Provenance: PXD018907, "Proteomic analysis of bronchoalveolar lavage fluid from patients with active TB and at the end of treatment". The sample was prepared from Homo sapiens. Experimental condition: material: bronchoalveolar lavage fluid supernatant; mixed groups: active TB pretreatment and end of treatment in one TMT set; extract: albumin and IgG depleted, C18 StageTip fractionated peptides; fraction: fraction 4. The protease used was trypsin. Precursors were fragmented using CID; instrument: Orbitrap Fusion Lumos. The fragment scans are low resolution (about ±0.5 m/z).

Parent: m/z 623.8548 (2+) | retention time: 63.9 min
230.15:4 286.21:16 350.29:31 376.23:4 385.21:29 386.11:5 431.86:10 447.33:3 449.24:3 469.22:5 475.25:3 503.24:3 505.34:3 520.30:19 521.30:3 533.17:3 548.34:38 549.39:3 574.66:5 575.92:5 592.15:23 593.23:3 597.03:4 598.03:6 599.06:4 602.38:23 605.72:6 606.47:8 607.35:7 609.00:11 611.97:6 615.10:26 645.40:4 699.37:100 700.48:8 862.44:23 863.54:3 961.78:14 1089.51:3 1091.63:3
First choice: VWVYPPEK[TMT6plex] [99%]
PTMs: a TMT 6/10/11-plex tag on K8
Molecular formula: C59[13C]4H92N11[15N]O14
Theoretical neutral mass: 1245.6960 Da
Share of listed intensity explained: 75%
Bond coverage: 6 of 7
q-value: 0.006
Protein: Hemopexin (HPX, P02790)
Organism: Homo sapiens
Residues the ladder does not order: V1-W2
Interpreted peaks: y1 +K[TMT6plex] = 376.23, y2 +E = 505.34, y3 +P = 602.38, y4 +P = 699.37, y4++ = 350.29, y5 +Y = 862.44, y5++ = 431.86, y6 +V = 961.78, b2 +VW = 286.21, b3 +V = 385.21, b4 +Y = 548.34, b5 +P = 645.40, a4 = 520.30, prec-H2O++ = 615.10, b3 isotope = 386.11, b4 isotope = 549.39, y4 isotope = 700.48, y5 isotope = 863.54